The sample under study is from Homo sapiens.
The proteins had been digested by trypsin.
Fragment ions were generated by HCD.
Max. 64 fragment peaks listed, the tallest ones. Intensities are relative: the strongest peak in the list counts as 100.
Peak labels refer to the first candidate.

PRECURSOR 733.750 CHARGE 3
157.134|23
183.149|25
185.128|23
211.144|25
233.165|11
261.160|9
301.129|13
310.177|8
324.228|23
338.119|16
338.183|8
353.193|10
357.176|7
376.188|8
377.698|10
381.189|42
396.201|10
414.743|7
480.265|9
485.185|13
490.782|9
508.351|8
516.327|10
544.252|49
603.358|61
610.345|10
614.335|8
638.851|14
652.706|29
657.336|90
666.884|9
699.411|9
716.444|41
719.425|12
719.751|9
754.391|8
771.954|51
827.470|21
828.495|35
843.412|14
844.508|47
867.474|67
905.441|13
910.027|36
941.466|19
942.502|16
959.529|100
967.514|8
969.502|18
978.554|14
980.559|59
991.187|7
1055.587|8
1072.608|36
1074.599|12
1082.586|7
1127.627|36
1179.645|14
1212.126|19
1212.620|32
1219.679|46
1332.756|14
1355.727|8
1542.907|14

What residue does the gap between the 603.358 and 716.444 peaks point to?
The residue matching the gap of 113.086 is leucine or isoleucine (L/I), residue mass 113.084.

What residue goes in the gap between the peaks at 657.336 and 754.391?
The peaks are 97.055 apart, matching proline (P) with residue mass 97.053.

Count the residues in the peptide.
Length: 18 residues.

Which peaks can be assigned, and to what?
y4+ = 516.327; y5+ = 603.358; y6+ = 716.444; y7+ = 844.508; y8+ = 959.529; y8++ = 480.265; y9+ = 1072.608; y10+ = 1219.679; y10++ = 610.345; y11+ = 1332.756; y11++ = 666.884; y13+ = 1542.907; y13++ = 771.954; y14++ = 828.495; y15++ = 910.027; y16++ = 978.554; y16+++ = 652.706; b3+ = 381.189; b4+ = 544.252; b5+ = 657.336; b6+ = 754.391; b6++ = 377.698; b7+ = 867.474; b8+ = 980.559; b8++ = 490.782; b9+ = 1127.627; b11+ = 1355.727; y6-NH3+ = 699.411; y7-NH3+ = 827.470; y8-NH3+ = 942.502; y9-NH3+ = 1055.587; a3+ = 353.193; int. LP-CO = 183.149; int. LP = 211.144; int. LF-CO = 233.165; int. LF = 261.160; int. HY = 301.129; int. LPI = 324.228; int. IDQ = 357.176; int. FID = 376.188

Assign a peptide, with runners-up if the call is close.
- (carb)-TVHYLPILFIDQLSNRVK, probability 99%